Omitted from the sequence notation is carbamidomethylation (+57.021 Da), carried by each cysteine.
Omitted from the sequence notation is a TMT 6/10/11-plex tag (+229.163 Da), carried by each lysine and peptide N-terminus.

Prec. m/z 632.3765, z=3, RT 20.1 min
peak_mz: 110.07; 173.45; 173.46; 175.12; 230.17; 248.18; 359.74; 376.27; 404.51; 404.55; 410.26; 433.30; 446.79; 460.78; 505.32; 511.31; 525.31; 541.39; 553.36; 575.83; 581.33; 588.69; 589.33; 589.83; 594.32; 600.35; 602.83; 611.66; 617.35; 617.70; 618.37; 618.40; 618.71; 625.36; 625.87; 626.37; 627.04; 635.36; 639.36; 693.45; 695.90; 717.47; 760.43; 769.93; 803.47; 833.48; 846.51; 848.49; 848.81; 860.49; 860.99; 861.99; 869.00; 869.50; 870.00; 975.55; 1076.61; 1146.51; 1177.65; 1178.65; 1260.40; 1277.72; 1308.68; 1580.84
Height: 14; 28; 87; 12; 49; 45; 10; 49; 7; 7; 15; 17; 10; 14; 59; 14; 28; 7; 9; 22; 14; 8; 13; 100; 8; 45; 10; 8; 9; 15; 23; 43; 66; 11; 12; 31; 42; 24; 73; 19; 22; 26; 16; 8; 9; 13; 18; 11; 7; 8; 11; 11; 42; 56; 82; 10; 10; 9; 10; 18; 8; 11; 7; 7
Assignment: KMTTEEVIEK (99%)
Theoretical neutral mass: 1894.1054 Da; Precursor error: +1.2 ppm; Intensity explained: 42%; Backbone bonds with an ion: 9 of 9; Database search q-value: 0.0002; From protein: EF-hand calcium-binding domain-containing protein 6 (EFCAB6, Q5THR3); Protein positions: 618-627; Organism: Homo sapiens; Observed mass: 1894.108 Da; Order not fixed by the main ion series: none
Assigned peaks: cleaved tag at 230.17, b2 2+ at 359.74, y1 at 376.27, b3 2+ at 410.26, b4 2+ at 460.78, y2 at 505.32, b5 2+ at 525.31, y8 2+ at 589.33, b6 2+ at 589.83, y3 at 618.40, precursor-H2O 3+ at 626.37, b7 2+ at 639.36, b8 2+ at 695.90, y4 at 717.47, b9 2+ at 760.43, y5 at 846.51, y6 at 975.55, y7 at 1076.61, y8 at 1177.65, b6 at 1178.65, b7 at 1277.72, y9 at 1308.68

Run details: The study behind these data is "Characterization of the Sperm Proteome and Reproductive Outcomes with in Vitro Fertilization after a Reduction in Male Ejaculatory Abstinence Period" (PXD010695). Taxonomy: Homo sapiens. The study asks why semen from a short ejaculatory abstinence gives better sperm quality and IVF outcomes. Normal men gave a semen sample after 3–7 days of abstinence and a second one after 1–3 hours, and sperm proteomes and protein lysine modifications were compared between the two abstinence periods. Proteolysis: trypsin. MS/MS on Orbitrap Fusion, fragmentation by HCD.